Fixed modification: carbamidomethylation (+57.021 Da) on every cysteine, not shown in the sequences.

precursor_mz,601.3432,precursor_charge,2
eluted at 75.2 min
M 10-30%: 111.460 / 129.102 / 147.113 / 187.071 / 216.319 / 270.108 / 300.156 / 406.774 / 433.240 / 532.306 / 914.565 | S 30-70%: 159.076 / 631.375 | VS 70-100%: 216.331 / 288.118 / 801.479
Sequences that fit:
- TGEIGIVVTGQK	secure
Modifications: none | Molecular formula: C52H92N14O18 | Matched intensity: 74% | Bond coverage: 7 of 11 | Neutral mass: 1200.672 Da | Residues the ladder does not order: T1-G2, G5-I6, T9-Q11
Annotated peaks: y1-H2O 129.102, y1 147.113, b2 159.076, internal-GE 187.071, b3-H2O 270.108, b3 288.118, internal-GEI 300.156, y4 433.240, y5 532.306, y6 631.375, y8 801.479, y9 914.565

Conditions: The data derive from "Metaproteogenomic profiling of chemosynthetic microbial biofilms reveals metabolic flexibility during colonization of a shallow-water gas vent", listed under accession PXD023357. Sample conditions: organism: microbial mat metagenome (Epsilon- and Gammaproteobacteria); material: filamentous microbial biofilm; setting: shallow-water marine gas vent, about 3 m depth; extract: total protein, Laemmli buffer and urea, in-gel trypsin digest; method: label-free nanoLC-MS/MS, C18, Q Exactive HF, data-dependent acquisition. The protein sample was treated with trypsin for digestion.